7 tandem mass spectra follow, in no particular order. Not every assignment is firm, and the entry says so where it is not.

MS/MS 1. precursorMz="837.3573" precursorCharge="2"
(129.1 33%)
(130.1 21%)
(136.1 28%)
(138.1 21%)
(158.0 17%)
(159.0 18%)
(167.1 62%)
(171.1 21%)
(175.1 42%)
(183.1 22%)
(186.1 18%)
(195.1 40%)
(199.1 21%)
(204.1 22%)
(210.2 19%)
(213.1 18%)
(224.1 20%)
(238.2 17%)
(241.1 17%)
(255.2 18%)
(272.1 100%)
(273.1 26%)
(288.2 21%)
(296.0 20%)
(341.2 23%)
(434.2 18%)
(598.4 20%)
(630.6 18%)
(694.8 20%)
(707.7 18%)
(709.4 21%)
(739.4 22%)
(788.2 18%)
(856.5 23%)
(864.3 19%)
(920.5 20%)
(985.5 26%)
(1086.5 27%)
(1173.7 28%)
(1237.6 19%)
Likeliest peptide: no peptide assigned

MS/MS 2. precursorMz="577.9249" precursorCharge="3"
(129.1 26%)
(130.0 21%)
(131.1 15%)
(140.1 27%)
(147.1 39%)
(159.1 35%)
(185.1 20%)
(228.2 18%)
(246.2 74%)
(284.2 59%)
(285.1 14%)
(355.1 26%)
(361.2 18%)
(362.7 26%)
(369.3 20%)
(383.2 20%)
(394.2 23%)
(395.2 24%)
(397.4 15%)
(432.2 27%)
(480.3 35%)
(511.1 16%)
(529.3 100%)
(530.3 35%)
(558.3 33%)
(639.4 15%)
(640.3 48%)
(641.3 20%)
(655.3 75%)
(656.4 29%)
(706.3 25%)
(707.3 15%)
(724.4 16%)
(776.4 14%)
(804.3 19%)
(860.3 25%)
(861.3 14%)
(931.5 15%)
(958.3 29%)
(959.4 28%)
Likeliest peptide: none found

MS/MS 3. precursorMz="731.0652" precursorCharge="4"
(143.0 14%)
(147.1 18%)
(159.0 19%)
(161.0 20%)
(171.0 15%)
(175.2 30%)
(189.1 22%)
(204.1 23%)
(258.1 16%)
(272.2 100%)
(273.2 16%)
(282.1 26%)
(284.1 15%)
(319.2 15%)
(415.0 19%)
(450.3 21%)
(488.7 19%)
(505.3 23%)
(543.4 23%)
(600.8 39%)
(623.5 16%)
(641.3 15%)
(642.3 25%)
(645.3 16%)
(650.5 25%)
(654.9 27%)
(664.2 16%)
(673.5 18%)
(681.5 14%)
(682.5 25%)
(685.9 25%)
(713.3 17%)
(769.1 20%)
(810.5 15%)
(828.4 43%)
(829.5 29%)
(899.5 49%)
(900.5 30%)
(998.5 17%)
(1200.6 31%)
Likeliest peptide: unassigned

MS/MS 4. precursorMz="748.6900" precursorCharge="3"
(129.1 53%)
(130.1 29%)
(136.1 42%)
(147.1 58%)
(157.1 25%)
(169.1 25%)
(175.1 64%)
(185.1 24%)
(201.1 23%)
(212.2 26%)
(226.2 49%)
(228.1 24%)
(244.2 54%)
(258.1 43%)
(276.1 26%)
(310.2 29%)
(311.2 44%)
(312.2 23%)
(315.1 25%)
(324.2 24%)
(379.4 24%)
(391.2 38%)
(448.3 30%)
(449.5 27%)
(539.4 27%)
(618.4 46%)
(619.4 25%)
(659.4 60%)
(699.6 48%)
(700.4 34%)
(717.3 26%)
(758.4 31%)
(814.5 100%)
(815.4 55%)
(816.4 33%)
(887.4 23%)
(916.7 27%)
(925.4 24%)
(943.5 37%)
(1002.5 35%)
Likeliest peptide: SSS[Phospho]APNVHINTIEPVNIDEK (confidence 0.55); or SS[Phospho]SAPNVHINTIEPVNIDEK (confidence 0.20); or SSSAPNVHINT[Phospho]IEPVNIDEK (confidence 0.10); or S[Phospho]SSAPNVHINTIEPVNIDEK (confidence 0.10)
Fragment matches (best match):
- 129.1: y1-H2O
- 147.1: y1 or a2
- 157.1: b2-H2O
- 175.1: b2
- 244.2: b3-H3PO4
- 276.1: y2
- 315.1: b4-H3PO4
- 391.2: y3
- 618.4: y5
- 717.3: y6
- 814.5: y7
- 815.4: y7 isotope
- 916.7: y16(2+)
- 925.4: y8-H2O
- 943.5: y8

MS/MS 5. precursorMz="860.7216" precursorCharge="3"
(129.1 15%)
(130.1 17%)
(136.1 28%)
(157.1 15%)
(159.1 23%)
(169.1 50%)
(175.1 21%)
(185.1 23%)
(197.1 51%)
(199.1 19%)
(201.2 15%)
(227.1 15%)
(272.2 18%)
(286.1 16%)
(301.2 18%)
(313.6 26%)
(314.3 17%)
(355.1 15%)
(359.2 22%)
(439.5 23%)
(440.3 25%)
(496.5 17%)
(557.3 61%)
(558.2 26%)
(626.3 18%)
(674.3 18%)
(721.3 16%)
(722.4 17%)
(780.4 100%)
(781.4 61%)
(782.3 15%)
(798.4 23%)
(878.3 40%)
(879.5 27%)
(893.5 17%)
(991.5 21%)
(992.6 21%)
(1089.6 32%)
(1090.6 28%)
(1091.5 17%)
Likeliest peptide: not identified

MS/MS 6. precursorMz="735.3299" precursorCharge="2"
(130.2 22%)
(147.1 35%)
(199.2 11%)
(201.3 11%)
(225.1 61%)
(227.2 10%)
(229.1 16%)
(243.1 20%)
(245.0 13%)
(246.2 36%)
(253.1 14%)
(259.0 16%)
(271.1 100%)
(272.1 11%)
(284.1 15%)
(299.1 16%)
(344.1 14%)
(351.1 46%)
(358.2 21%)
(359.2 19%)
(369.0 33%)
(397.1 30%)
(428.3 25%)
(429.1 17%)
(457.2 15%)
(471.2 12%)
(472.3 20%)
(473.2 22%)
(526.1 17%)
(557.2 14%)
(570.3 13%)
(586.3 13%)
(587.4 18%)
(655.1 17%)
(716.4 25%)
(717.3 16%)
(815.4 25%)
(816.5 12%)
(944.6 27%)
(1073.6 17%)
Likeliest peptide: NT[Phospho]TEEVGSPAKEK (confidence 0.90); or NTT[Phospho]EEVGSPAKEK (confidence 0.10)
Modified residues: phosphorylation on T2 | Calculated monoisotopic mass: 1468.6447 Da | Matched intensity: 37%
Fragment matches (best match):
- 147.1: y1
- 259.0: y2-NH3
- 299.1: b3-H3PO4
- 369.0: a3
- 397.1: b3
- 428.3: b4-H3PO4
- 457.2: y4-H2O
- 526.1: b4
- 557.2: b5-H3PO4
- 655.1: b5
- 716.4: y7
- 815.4: y8
- 816.5: y8 isotope
- 944.6: y9
- 1073.6: y10

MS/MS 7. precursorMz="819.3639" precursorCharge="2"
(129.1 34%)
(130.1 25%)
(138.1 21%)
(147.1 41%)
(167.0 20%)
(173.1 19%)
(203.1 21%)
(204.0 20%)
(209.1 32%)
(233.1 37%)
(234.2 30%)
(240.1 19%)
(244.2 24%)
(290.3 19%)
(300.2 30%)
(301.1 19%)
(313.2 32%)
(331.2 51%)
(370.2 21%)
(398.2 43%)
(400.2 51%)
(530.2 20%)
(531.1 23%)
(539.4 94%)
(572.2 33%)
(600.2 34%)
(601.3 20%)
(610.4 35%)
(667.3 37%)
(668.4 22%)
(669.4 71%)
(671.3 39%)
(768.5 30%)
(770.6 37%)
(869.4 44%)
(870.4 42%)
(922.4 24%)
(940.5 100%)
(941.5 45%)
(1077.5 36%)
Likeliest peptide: SDPYHATTGPLS[Phospho]PSK (confidence 0.98)
Modified residues: phosphorylation on S12 | Calculated monoisotopic mass: 1636.7134 Da | Matched intensity: 62%
Fragment matches:
- 129.1: y1-H2O
- 147.1: y1
- 203.1: b2
- 300.2: b3
- 331.2: y3
- 400.2: y4-H3PO4
- 539.4: y11-H3PO4(2+)
- 572.2: a5
- 600.2: b5
- 610.4: y6-H3PO4
- 667.3: y7-H3PO4
- 669.4: y13-H3PO4(2+)
- 671.3: b6
- 768.5: y8-H3PO4
- 770.6: precursor-H3PO4(2+)
- 869.4: y9-H3PO4
- 940.5: y10-H3PO4
- 941.5: y10-H3PO4 isotope
- 1077.5: y11-H3PO4

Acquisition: The biological source of the sample is Mus musculus. Tandem mass spectra were obtained on Orbitrap Fusion Lumos. Fragment masses are of low resolution, good to about 0.5 m/z.